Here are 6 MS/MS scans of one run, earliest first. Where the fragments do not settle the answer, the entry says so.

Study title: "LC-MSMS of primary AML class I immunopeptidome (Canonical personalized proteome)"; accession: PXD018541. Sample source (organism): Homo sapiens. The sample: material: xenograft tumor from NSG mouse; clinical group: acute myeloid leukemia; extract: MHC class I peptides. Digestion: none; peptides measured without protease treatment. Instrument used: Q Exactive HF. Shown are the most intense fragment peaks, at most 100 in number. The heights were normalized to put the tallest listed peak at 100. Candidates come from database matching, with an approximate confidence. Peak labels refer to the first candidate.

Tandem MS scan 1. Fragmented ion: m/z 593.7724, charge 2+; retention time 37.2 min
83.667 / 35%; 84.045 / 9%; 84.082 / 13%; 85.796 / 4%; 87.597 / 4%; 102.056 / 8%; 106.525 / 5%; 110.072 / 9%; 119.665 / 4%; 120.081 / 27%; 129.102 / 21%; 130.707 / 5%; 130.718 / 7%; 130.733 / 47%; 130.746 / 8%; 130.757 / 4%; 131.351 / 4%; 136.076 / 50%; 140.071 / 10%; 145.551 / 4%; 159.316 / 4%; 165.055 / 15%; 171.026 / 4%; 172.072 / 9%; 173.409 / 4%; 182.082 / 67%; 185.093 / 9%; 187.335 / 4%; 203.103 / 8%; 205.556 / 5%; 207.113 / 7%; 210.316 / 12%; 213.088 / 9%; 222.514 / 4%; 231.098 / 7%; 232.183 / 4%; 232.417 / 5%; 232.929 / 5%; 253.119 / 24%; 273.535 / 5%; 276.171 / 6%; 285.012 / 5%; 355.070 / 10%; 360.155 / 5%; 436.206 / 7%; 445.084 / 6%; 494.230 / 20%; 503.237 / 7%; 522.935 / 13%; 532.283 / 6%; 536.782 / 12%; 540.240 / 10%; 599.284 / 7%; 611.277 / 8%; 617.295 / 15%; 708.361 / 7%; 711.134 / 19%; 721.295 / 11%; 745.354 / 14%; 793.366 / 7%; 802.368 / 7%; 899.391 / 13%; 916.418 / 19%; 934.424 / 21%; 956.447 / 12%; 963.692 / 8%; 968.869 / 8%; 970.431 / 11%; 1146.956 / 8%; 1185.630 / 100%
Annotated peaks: none made
Possible identities: none found

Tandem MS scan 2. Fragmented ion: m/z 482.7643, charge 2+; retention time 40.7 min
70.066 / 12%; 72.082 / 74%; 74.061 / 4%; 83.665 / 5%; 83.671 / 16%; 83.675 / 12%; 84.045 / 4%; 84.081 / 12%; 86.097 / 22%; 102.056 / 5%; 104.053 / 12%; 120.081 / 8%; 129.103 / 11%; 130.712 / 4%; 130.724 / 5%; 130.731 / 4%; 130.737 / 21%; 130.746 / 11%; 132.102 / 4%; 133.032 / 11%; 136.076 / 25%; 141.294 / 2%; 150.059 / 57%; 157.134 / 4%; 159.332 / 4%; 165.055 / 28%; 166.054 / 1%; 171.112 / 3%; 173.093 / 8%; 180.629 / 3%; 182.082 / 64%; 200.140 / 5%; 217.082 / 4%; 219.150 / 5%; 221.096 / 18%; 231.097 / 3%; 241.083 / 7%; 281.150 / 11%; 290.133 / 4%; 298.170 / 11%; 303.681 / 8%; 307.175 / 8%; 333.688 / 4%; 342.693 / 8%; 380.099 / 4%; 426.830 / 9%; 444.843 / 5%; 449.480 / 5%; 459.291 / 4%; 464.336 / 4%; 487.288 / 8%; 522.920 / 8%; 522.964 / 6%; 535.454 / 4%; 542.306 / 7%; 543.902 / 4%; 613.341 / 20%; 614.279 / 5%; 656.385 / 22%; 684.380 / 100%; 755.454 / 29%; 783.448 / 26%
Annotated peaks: {"y1+ +Y": 182.082, "y2+ +V": 281.150, "b6+": 542.306, "b7+ +A": 613.341, "b7++": 307.175, "b8+ +A": 684.380, "b8++": 342.693, "b9+ +V": 783.448, "b7-H2O++": 298.170, "b8-H2O++": 333.688, "a8+": 656.385, "a9+": 755.454, "int(AV)": 171.112, "int(AT)": 173.093, "immonium V": 72.082, "immonium T": 74.061, "immonium Y": 136.076}
Possible identities:
#1 GRVGATAAVY (80%)
#2 other (20%)

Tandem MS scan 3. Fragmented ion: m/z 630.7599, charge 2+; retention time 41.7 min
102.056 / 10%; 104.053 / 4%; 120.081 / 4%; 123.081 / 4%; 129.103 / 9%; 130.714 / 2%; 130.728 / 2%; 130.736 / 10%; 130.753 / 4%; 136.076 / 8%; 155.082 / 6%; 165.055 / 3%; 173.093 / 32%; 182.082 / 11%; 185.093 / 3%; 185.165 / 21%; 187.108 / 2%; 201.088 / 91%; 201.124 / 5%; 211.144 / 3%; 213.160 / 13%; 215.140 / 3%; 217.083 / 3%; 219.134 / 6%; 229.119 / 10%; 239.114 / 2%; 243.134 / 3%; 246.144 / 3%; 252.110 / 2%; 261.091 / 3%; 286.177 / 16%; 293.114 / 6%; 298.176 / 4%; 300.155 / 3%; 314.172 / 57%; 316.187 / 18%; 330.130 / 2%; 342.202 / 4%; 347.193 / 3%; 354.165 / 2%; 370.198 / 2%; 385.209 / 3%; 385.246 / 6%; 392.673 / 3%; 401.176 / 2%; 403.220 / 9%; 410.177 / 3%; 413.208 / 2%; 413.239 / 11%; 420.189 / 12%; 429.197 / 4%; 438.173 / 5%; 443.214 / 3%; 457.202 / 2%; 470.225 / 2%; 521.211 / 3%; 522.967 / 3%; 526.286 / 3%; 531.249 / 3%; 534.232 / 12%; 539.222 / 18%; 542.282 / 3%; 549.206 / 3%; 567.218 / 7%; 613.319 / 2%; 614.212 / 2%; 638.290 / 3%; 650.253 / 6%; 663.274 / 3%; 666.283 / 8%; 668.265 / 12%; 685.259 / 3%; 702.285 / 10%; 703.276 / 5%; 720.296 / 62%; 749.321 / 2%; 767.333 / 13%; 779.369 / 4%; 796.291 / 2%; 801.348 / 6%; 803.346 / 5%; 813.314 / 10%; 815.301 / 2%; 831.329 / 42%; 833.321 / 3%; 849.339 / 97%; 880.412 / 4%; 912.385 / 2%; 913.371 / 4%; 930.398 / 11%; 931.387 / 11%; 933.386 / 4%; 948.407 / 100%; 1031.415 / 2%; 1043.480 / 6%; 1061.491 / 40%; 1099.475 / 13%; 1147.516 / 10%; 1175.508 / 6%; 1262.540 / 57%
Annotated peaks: none made
Possible identities: not identified
Part of the spectrum fits: AEIVEGENHTY (2+, m/z 631.29): y1+ 182.082, b2+ 201.088, b3+ 314.172, b4+ 413.239, y3+ 420.189, y4+ 534.232, b5+ 542.282, y5+ 663.274, y6+ 720.296, y7+ 849.339, y8+ 948.407, y9+ 1061.491

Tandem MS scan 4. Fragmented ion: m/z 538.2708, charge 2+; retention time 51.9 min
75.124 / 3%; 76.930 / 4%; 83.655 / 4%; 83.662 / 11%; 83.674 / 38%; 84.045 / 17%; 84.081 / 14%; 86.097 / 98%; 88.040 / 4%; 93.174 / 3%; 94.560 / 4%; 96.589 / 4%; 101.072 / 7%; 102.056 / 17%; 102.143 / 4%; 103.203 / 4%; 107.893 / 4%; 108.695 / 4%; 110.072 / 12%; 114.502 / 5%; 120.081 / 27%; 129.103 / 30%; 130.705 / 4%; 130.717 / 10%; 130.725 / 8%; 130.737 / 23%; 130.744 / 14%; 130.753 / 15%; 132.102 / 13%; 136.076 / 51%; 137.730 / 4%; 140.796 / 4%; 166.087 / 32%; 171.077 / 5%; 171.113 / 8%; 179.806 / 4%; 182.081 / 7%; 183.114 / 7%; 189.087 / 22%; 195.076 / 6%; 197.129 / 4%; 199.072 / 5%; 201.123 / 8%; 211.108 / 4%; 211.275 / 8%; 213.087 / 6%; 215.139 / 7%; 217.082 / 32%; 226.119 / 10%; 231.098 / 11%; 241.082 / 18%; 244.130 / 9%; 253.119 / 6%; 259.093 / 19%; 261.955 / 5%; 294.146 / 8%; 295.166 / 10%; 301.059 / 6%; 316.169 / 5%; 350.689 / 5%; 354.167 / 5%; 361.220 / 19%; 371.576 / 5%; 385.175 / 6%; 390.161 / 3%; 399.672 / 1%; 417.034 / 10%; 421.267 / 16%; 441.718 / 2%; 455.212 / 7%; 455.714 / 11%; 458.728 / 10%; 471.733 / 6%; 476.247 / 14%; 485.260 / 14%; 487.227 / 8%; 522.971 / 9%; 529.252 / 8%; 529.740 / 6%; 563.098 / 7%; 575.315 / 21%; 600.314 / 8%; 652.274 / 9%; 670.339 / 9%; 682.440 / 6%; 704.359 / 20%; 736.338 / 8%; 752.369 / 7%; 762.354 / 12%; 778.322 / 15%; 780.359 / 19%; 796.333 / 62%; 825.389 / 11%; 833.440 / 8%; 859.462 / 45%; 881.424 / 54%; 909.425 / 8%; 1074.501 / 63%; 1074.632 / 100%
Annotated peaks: none made
Possible identities: unassigned

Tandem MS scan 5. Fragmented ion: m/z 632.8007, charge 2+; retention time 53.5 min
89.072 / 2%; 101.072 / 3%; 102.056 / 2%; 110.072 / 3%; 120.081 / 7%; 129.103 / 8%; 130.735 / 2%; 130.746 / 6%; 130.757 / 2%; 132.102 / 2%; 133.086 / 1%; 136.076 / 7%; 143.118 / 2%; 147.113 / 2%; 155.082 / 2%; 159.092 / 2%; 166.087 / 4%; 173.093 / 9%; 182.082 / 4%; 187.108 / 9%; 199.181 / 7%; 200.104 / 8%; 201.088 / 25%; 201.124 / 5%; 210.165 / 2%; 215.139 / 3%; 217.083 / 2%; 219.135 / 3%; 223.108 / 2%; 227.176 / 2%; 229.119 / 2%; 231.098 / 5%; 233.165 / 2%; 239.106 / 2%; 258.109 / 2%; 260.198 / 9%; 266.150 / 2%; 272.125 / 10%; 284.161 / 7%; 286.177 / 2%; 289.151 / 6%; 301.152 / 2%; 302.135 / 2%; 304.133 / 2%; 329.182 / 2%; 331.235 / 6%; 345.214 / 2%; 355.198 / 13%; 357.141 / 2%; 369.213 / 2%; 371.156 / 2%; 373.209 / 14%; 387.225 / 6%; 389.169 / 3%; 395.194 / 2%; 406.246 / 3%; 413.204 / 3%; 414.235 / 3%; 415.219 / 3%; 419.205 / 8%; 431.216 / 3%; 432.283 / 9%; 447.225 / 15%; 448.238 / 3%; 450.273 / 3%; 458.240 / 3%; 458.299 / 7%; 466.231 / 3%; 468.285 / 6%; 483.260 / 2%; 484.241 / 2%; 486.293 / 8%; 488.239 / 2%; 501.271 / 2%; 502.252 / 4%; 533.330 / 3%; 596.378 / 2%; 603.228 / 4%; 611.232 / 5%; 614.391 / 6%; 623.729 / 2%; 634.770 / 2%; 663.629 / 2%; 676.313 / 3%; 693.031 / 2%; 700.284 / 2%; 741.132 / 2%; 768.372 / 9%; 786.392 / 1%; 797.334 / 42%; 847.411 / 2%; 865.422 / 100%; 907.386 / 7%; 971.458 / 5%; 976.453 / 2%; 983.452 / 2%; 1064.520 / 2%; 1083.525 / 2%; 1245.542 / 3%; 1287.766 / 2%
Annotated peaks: {"y1+ +F": 166.087, "y4+ +PPS": 447.225, "y7+ +PSH": 768.372, "y8+ +P": 865.422, "y10+ +AQ": 1064.520, "b2+ +AE": 201.088, "b3+ +A": 272.125, "y8-H2O+": 847.411, "y9-NH3+": 976.453, "y9-H2O++": 488.239, "a2+": 173.093, "int(PPSH)": 419.205, "immonium Q": 101.072, "immonium E": 102.056, "immonium H": 110.072, "immonium F": 120.081}
Possible identities:
#1 AEAQPPSHPPSF (95%)
Precursor mass error: -1.2 ppm
Bonds covered: 6 of 11
Source protein: Rho guanine nucleotide exchange factor 18 (ARHGEF18, Q6ZSZ5)
Residues whose order the peaks leave open: A1-E2, P6-H8, P9-S11

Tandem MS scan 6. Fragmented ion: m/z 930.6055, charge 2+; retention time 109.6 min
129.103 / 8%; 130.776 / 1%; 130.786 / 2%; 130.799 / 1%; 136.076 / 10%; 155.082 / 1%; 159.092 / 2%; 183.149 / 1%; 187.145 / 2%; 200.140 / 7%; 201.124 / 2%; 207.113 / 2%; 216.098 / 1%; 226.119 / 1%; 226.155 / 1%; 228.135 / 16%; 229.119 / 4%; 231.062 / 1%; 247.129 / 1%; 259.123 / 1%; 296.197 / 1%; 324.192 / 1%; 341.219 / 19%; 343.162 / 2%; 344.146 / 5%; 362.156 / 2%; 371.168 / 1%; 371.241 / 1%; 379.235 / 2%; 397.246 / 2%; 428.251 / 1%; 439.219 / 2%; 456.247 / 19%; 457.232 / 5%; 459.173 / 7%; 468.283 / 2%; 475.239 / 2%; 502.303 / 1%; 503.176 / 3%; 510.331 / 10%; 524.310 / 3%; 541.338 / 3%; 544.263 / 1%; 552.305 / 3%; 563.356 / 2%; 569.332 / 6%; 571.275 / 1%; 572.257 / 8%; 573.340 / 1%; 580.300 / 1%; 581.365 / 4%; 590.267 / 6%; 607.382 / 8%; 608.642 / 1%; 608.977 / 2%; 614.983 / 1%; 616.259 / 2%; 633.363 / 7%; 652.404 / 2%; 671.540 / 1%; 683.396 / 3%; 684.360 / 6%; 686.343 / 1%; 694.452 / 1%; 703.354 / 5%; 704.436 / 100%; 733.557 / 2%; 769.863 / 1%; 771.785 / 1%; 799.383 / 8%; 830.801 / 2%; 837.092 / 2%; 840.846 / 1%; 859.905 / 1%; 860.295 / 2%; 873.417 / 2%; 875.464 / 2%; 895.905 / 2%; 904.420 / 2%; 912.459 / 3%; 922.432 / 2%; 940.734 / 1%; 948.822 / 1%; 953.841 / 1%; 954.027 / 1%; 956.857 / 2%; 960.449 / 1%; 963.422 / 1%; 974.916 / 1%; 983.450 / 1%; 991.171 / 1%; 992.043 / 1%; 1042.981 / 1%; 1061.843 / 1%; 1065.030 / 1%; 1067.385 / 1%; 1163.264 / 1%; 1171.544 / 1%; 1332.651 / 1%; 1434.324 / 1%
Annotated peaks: none made
Possible identities: no peptide assigned